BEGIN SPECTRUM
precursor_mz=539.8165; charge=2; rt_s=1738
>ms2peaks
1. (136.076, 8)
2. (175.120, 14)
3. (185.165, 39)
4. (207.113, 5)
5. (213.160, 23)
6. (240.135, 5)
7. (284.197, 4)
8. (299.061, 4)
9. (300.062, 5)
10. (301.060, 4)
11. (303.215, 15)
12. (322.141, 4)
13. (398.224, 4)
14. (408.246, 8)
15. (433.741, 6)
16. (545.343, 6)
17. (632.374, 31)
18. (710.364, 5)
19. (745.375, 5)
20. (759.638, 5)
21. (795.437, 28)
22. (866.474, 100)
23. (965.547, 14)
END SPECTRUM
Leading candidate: IVAYSIEKR
Match confidence: firm
Modifications: none | Molecular formula: C49H83N13O14 | Calculated monoisotopic mass: 1077.6182 Da | Bonds covered: 7 of 8 | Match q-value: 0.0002 | Protein's organism: Mus musculus | Observed mass: 1077.618 Da
Matched peaks: {"Imm-Y": 136.076, "y1": 175.120, "a2": 185.165, "b2": 213.160, "b3": 284.197, "y2": 303.215, "internal-AYS": 322.141, "y6²⁺": 398.224, "y7²⁺": 433.741, "y4": 545.343, "y5": 632.374, "y6": 795.437, "y7": 866.474, "y8": 965.547}

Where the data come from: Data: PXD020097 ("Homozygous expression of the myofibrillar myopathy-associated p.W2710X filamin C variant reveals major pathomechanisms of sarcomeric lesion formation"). Sample origin: Mus musculus. Sample conditions: material: soleus muscle fiber sarcoplasm, laser-microdissected; extract: tryptic digest. Digestion of the proteins employed trypsin. Data were collected on Q Exactive.